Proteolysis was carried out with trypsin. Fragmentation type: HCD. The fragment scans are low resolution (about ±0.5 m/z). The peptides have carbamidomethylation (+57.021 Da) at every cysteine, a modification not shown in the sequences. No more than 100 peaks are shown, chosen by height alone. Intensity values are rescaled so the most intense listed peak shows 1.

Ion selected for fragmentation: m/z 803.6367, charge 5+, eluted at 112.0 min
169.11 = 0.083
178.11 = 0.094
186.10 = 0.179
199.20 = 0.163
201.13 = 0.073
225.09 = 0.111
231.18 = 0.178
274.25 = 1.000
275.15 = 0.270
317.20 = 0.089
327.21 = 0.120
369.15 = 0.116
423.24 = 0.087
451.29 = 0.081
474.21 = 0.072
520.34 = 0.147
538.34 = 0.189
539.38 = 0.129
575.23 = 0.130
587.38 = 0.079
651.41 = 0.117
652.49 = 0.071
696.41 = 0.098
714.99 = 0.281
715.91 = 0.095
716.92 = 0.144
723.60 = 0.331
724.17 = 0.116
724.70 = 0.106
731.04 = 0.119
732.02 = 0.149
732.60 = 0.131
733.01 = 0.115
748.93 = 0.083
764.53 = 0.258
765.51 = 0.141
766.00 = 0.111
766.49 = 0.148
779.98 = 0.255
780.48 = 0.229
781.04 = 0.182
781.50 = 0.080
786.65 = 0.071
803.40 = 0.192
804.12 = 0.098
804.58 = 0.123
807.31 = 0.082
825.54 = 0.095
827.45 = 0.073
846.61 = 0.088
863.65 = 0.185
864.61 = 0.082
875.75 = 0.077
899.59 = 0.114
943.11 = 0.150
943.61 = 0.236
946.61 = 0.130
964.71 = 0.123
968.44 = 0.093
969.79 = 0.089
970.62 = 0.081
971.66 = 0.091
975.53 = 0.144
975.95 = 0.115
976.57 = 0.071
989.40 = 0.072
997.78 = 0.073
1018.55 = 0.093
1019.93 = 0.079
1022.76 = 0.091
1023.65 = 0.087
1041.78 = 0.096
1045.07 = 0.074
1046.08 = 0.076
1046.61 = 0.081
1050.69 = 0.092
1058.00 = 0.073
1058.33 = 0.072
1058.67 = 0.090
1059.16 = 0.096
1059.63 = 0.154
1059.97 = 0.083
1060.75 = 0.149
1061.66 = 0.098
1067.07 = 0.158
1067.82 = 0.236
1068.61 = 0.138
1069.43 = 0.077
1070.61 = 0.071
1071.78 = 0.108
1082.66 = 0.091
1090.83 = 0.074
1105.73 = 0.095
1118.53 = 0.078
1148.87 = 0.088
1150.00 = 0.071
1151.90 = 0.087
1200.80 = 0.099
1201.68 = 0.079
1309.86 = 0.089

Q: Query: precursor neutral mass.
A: That works out to 4013.147 Da: (m/z − 1.00728) × 5.

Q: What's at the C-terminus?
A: Leucine or isoleucine, i.e. L/I.

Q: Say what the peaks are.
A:
231.18,y2 +VL
451.29,b4
538.34,b5 +S
651.41,b6 +L
764.53,b7 +L
863.65,b8 +V
964.71,b9 +T
1148.87,b11 +LA
723.60,b13++ +CH
779.98,b14++ +L
943.11,b17++ +PND
1200.80,b22++
520.34,b5-H2O
1059.63,b10-H2O
1058.00,b19-H2O++
199.20,a2
946.61,b9-H2O or y9-NH3
1067.07,b19++ or b29+++
765.51,b7 isotope
864.61,b8 isotope
1150.00,b11 isotope

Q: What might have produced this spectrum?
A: LLSHSLLVTLACHLPNDFTPAVHASLDKFLANVSTVL
Certainty: 0.99

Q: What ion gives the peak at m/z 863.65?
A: m/z 863.65: b8, the first 8 residues (LLSHSLLV), charge 1+.

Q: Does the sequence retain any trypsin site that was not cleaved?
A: 1, namely after K28.

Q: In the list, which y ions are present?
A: y2.

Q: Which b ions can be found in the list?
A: b4, b5, b6, b7, b8, b9, b11, b13, b14, b17 and b22.